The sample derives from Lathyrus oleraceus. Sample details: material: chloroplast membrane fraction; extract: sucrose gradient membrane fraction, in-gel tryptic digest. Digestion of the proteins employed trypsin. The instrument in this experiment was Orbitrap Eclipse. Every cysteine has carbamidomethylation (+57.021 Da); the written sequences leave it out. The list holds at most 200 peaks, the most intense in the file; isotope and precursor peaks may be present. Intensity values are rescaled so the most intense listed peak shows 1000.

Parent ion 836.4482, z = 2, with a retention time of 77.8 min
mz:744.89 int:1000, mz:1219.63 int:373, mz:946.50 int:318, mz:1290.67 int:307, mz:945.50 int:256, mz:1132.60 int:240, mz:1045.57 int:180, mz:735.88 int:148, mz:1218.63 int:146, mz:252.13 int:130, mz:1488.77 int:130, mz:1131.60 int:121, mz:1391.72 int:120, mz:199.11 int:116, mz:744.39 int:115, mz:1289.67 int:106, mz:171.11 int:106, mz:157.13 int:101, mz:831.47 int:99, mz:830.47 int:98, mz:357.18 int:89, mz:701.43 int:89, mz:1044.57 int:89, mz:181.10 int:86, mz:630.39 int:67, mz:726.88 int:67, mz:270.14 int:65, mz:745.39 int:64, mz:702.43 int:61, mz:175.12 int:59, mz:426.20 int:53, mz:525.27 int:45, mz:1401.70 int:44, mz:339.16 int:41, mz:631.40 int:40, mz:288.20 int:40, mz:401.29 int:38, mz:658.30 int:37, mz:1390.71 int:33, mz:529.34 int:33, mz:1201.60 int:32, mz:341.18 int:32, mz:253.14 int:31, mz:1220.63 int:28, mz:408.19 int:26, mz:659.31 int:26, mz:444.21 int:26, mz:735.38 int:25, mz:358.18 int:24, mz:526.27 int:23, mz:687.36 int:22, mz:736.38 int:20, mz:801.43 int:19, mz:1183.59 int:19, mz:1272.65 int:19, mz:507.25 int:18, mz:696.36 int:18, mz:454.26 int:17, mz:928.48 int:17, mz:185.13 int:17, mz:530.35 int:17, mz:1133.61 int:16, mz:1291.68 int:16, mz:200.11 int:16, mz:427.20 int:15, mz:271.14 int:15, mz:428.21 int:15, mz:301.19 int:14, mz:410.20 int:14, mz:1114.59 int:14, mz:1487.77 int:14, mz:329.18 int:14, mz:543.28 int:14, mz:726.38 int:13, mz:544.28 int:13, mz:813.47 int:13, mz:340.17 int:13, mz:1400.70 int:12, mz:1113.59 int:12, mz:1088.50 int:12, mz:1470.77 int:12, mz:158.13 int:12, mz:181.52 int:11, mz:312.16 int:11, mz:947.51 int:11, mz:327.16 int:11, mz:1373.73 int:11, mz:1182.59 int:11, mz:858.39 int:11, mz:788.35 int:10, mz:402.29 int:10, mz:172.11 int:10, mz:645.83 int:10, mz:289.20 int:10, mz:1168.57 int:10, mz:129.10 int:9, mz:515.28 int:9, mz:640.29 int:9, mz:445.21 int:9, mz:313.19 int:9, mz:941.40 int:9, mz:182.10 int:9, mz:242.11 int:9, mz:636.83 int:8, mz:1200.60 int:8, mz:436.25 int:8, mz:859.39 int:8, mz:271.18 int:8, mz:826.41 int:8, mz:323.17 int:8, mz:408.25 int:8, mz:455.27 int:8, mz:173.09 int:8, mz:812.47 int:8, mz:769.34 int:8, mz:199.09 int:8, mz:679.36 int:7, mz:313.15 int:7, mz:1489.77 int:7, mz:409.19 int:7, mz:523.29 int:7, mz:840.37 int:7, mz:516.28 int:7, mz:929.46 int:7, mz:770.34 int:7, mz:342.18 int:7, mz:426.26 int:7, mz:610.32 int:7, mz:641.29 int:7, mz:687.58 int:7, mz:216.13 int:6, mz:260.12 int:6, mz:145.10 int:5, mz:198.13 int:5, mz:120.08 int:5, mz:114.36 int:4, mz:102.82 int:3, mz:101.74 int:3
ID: AIPTASSVDEATQILR
Confidence: high
Modified residues: none
Calculated monoisotopic mass: 1670.8839 Da
Intensity explained: 34%
Backbone bonds with an ion: 14 of 15
From protein: Methyltransferase domain-containing protein (KIW84_073689, A0A9D4VQQ2)
Species: Pisum sativum
Neutral mass: 1670.882 Da
Order not shown by the fragments: A1-I2
Assignments: {"175.12": "y1", "288.20": "y2", "401.29": "y3", "529.34": "y4", "630.39": "y5", "701.43": "y6", "830.47": "y7", "945.50": "y8", "1044.57": "y9", "1131.60": "y10", "1218.63": "y11", "1289.67": "y12", "1390.71": "y13", "1487.77": "y14", "744.39": "y14^2", "185.13": "b2", "454.26": "b5", "271.18": "y2-17", "1113.59": "y10-18", "1201.60": "y11-17", "636.83": "y12-17^2", "735.38": "y14-18^2", "436.25": "b5-18", "523.29": "b6-18", "610.32": "b7-18", "157.13": "a2", "242.11": "TAS-18 internal", "252.13": "PTA-18 internal", "260.12": "TAS internal", "270.14": "PTA internal", "357.18": "PTAS internal", "444.21": "PTASS internal", "543.28": "PTASSV internal", "158.13": "a2 M+1", "253.14": "PTA-18 internal M+1", "271.14": "PTA internal M+1", "358.18": "PTAS internal M+1", "402.29": "y3 M+1", "445.21": "PTASS internal M+1", "455.27": "b5 M+1", "530.35": "y4 M+1", "631.40": "y5 M+1", "702.43": "y6 M+1", "831.47": "y7 M+1", "1114.59": "y10-18 M+1"}